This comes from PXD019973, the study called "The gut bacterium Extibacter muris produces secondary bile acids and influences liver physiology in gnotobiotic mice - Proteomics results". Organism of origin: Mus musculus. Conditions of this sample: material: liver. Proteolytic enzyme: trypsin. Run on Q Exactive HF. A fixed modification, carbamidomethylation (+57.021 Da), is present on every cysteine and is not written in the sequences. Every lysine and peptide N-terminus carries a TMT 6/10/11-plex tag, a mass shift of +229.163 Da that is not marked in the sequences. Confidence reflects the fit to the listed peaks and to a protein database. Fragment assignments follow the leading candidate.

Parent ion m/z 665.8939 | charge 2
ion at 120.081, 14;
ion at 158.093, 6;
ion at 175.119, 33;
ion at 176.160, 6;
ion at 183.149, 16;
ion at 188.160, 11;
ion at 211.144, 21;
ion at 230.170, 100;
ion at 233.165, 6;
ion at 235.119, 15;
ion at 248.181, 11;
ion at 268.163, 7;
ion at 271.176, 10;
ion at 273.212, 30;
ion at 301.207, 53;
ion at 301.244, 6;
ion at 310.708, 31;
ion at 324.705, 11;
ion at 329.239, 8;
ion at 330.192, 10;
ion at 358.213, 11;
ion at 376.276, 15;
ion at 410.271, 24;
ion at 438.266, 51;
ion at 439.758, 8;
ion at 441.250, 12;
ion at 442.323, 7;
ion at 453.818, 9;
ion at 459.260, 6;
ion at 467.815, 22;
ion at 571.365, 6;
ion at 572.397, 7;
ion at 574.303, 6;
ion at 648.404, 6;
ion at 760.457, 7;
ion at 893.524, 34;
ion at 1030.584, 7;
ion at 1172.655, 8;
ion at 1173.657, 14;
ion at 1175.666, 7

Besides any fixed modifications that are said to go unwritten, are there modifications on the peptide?
No, none.

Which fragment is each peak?
Imm-F 120.08, y1-NH3 158.09, y1 175.12, internal PL-CO 183.15, internal PL 211.14, cleaved tag 230.17, internal HP 235.12, y2-NH3 271.18, a1 273.21, b1 301.21, b4++ 324.71, internal PLF 358.21, a2 410.27, b2 438.27, b6-H2O++ 439.76, internal PLFT 459.26, b4 648.40, y7 893.52, y8 1030.58

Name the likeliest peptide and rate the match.
1) AHPLFTFLR	99%

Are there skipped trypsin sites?
None.